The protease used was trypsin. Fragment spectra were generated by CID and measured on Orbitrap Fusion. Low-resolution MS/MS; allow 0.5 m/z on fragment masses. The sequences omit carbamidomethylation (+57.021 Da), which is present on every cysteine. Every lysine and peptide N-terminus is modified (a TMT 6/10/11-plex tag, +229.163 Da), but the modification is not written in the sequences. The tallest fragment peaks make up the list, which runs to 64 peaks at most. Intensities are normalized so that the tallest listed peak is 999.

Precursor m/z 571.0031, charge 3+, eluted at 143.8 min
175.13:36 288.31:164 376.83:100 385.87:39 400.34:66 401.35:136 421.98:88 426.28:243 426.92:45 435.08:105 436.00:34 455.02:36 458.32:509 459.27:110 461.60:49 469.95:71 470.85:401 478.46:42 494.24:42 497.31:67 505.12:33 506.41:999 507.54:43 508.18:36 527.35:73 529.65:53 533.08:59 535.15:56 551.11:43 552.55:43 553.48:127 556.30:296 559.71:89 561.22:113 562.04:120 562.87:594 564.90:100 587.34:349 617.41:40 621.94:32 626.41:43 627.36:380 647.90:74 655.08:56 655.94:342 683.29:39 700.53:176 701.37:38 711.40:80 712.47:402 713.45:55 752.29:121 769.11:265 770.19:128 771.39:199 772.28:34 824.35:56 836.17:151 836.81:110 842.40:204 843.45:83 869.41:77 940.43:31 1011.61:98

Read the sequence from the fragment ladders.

The precursor m/z of 571.0031 at charge 3+ translates to a neutral mass of 1709.987 Da.

Start at 19.018 (water plus a proton) and follow the y series from the C-terminus:
y1 175.13: +156.11 = R
y2 288.31: +113.18 = L/I
y3 401.35: +113.04 = L/I
y4 458.32: +56.97 = G
y5 587.34: +129.02 = E
y6 700.53: +113.19 = L/I
y7 771.39: +70.86 = A
y8 842.40: +71.01 = A
Delta mass, final y ion to intact peptide (MH+): 868.59 = a stretch that the mass alone does not identify

Beginning at a proton (1.007), read the b ions from the N-terminus:
b2 400.34: +399.33 = a gap that may be A + V, or G + L/I, after taking off the terminal +229.16 (this step gives no order)
b3 497.31: +96.97 = P
b4 626.41: +129.10 = E
b5 683.29: +56.88 = G
b 869.41: +186.12 = a gap that may be W, or A + D, or E + G, or S + V (this step gives no order)
b 940.43: +71.02 = A
b 1011.61: +71.18 = A

These steps get as far as [399.33 Da]PEG[186.12 Da]AALEGLLR, leaving the gaps open. Read L as L or I.

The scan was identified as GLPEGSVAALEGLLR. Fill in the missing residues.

399.33 = [TMT6plex]-GL (calculated 399.268)
186.12 = SV (calculated 186.100)
Peptide mass: 1709.988 Da (calculated).

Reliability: near certain, 99%
Fragment ions: 506.41 -> b9 2+, 562.87 -> b10 2+, 458.32 -> y4, 712.47 -> b13 2+, 470.85 -> b8 2+, 627.36 -> b11 2+, 587.34 -> y5, 655.94 -> b12 2+, 769.11 -> b14 2+, 426.28 -> b7-H2O 2+, 842.40 -> y8, 771.39 -> y7, 700.53 -> y6, 288.31 -> y2, 401.35 -> y3, 752.29 -> b6-H2O, 459.27 -> y4 13C, 435.08 -> b7 2+, 1011.61 -> b9, 421.98 -> y8 2+, 843.45 -> y8 13C, 869.41 -> b7, 497.31 -> b3, 400.34 -> b2, 626.41 -> b4, 683.29 -> b5, 701.37 -> y6 13C, 175.13 -> y1, 772.28 -> y7 13C, 940.43 -> b8